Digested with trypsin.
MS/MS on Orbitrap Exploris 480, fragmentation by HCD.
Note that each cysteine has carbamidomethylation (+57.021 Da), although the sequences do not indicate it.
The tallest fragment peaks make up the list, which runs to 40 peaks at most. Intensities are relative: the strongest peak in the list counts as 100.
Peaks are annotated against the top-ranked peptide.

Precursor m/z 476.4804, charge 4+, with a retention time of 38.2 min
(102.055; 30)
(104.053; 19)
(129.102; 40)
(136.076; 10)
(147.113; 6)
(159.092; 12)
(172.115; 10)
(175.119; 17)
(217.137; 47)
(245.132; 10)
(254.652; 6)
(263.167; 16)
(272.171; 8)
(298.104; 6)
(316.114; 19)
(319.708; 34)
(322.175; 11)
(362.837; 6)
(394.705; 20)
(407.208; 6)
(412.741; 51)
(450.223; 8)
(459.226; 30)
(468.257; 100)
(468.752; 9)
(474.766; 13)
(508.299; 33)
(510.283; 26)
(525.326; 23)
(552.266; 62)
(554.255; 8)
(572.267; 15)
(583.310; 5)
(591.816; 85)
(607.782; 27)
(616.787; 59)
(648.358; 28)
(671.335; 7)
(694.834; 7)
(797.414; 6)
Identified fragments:
175.119: y1
394.705: y6 2+
459.226: y7 2+
552.266: y8 2+
616.787: y9 2+
694.834: y11 2+
572.267: b6
671.335: b7
450.223: y7-H2O 2+
607.782: y9-H2O 2+
554.255: b6-H2O
102.055: immonium E
159.092: immonium W
Rank 1: GKSP[Oxidation]EGVEWEQEEARR
Confidence in the match: 35%